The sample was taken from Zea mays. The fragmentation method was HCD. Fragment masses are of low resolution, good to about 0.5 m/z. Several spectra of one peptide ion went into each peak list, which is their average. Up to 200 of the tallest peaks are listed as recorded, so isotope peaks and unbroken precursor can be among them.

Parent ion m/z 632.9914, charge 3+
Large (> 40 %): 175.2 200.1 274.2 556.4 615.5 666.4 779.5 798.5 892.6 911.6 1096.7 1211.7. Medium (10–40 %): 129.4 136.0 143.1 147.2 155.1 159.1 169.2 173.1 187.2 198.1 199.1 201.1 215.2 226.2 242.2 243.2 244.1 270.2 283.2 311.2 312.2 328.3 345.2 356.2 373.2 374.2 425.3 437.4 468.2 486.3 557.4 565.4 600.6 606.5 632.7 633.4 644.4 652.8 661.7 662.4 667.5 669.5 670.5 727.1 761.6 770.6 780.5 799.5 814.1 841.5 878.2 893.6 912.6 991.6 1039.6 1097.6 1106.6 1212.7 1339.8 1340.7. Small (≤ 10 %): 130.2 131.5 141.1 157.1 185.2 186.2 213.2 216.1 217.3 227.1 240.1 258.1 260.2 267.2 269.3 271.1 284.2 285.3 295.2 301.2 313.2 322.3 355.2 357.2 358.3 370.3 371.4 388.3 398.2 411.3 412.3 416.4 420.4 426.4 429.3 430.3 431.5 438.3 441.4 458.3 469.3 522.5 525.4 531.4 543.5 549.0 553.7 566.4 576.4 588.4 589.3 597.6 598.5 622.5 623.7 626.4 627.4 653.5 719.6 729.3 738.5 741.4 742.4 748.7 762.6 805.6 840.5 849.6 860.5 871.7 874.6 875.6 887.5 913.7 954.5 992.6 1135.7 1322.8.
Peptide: AAGASSIQDGQLEIMLHR
Reliability: 99%
Formula: C79H133N25O27S | Theoretical neutral mass: 1895.9523 Da | Cleavages seen: 16 of 17
Explained peaks: y1 (175.2); y2 (312.2); y3 (425.3); y3++ (213.2); y4 (556.4); y5 (669.5); y6 (798.5); y7 (911.6); y8 (1039.6); y9 (1096.7); y9++ (549.0); y10 (1211.7); y10++ (606.5); y11 (1339.8); y12++ (727.1); y13++ (770.6); y14++ (814.1); y15++ (849.6); y16++ (878.2); b2 (143.1); b3 (200.1); y2-NH3 (295.2); y11-NH3 (1322.8); a4 (243.2); b10-H2O or y15-H2O++ (840.5); y3 13C (426.4); y4 13C (557.4); y6 13C (799.5); y7 13C (912.6); y9 13C (1097.6); y10 13C (1212.7); y11 13C (1340.7)